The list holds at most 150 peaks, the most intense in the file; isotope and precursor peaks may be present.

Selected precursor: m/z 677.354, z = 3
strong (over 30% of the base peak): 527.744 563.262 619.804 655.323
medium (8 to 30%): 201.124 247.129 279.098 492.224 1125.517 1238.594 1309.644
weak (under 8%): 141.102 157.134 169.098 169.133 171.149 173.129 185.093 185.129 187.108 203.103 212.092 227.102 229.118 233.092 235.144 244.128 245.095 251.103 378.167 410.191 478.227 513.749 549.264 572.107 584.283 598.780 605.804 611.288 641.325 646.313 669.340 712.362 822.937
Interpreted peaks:
mz,ion
157.134,a2
185.129,b2
229.118,y2-H2O
247.129,y2
378.167,internal VYD
410.191,y3
584.283,b10++
611.288,b11-NH3++
619.804,b11++
646.313,b12-H2O++
655.323,b12++
1238.594,b11
1309.644,b12
Proposed peptide: LAPM[+15.9949]YYRGAQAAIVVYDI
Reliability: 90%
Calculated monoisotopic mass: 2029.0343 Da
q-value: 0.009
Order not shown by the fragments: L1-A2, P3-Q10, I13-V15, D17-I18

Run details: The workflow contained no protease digestion step. The mass spectrometer was Q Exactive.